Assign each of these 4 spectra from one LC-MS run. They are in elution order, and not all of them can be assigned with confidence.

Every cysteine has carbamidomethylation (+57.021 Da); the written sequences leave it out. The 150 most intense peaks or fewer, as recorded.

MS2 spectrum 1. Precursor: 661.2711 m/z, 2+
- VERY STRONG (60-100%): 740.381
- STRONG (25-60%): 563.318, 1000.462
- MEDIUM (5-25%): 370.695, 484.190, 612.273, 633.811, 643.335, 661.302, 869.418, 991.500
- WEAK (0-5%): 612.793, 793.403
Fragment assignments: y6 2+ at 370.70, y5 at 643.34, y6 at 740.38, y7 at 869.42, y8 at 1000.46
Shortlist:
  S(+79.97)PGMEPPFSHR: 90%
Modified residues: phosphorylation on S1; Calculated mass: 1320.5322 Da; Species: Homo sapiens; Stretches of unproven order: S1-G3, P7-R11

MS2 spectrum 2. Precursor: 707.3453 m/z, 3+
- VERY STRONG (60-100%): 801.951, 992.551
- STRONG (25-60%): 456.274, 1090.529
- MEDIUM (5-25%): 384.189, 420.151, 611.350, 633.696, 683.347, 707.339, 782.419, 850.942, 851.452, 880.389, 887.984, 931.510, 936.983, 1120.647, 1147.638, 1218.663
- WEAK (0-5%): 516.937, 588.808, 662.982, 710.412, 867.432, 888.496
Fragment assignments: internal PSAQ at 384.19, b4 at 420.15, internal PSAQVK at 611.35, y7-H3PO4 at 683.35, y8-H3PO4 at 782.42, y16-H3PO4 2+ at 801.95, y16 2+ at 850.94, y8 at 880.39, y19-H3PO4 2+ at 931.51, y18 2+ at 936.98, y10-H3PO4 at 992.55, y10 at 1090.53, y11-H3PO4 at 1120.65
Shortlist:
  CSATPSAQVKPIVSAS(+79.97)PPSR: 60%
  CSATPSAQVKPIVSASPPS(+79.97)R: 20%
  CSATPSAQVKPIVS(+79.97)ASPPSR: 10%
Species: Homo sapiens

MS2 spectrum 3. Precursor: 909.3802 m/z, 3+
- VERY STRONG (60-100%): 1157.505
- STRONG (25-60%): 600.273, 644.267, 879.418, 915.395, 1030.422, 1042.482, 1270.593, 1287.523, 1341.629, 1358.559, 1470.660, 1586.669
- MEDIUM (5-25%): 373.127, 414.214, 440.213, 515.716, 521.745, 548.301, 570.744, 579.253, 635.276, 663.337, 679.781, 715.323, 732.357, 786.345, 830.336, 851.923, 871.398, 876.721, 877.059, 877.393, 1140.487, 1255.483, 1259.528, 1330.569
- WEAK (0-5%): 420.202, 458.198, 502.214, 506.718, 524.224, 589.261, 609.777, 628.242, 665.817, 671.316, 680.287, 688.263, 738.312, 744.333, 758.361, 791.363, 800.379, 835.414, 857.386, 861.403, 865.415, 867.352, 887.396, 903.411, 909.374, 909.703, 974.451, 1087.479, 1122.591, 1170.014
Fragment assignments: b4 at 414.21, y4 at 420.20, y8-H3PO4 2+ at 440.21, b8 2+ at 458.20, b9-H2O 2+ at 506.72, b9 2+ at 515.72, y9-H3PO4 2+ at 521.75, y5 at 548.30, y9 2+ at 570.74, y10-H3PO4 2+ at 579.25, b6 at 600.27, y10 2+ at 628.24, b11 2+ at 644.27, y6 at 663.34, y12-H3PO4 2+ at 671.32, b12 2+ at 679.78, b12 2+ isotope at 680.29, y7-H3PO4 at 732.36, a7 at 758.36, b7 at 786.35, y7 at 830.34, y15-H3PO4 2+ at 857.39, precursor-H3PO4 3+ at 876.72, precursor-H3PO4 3+ isotope at 877.06, precursor-H3PO4 3+ 2nd isotope at 877.39, y8-H3PO4 at 879.42, a8 at 887.40, precursor 3+ at 909.37, precursor 3+ isotope at 909.70, b8 at 915.40, b9 at 1030.42, y9-H3PO4 at 1042.48, b10-H2O at 1140.49, y10-H3PO4 at 1157.51, y10 at 1255.48, a11 at 1259.53, y11-H3PO4 at 1270.59, b11 at 1287.52, a12 at 1330.57, y12-H3PO4 at 1341.63, b12 at 1358.56, y13-H3PO4 at 1470.66, b14 at 1586.67
Shortlist:
  GRAEGEWEDQEALDYFS(+79.97)DKESGK: 98%
Modified residues: phosphorylation on S17; Calculated mass: 2725.1181 Da; Species: Homo sapiens; Stretches of unproven order: G1-E4, G5-E6, Q10-E11, Y15-F16, E20-K23

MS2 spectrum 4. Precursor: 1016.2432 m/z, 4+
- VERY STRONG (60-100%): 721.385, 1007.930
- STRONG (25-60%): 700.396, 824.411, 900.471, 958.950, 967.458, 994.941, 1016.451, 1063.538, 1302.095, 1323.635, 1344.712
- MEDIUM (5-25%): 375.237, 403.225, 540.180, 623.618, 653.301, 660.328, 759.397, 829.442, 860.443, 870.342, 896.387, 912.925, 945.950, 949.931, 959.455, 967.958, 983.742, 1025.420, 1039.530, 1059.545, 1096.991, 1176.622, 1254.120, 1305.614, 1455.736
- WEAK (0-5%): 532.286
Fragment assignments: y3 at 375.24, b13-H2O 2+ at 653.30, y6 at 700.40, y13 2+ at 721.39, y7 at 829.44, b9 at 896.39, y8 at 900.47, b10 at 1025.42, y9 at 1063.54, b21 2+ at 1096.99, y10 at 1176.62, b25-H2O 2+ at 1302.10, b13-H2O at 1305.61, b13 at 1323.64, y12 at 1344.71
Shortlist:
  ADSHEGEVAEGKLPS(+79.97)PPGPQELLDSPPALYAEPLDSLR: 60%
  ADSHEGEVAEGKLPSPPGPQELLDS(+79.97)PPALYAEPLDSLR: 25%
Species: Homo sapiens

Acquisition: The sample was obtained from Homo sapiens. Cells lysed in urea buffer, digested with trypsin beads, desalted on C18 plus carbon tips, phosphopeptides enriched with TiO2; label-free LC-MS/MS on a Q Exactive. Sample details: strain: MV4-11; material: acute myeloid leukaemia cell line cells; health: acute myeloid leukaemia; extract: phosphopeptide enrichment (TiO2). Digestion was done with trypsin. Analysis was carried out on Q Exactive.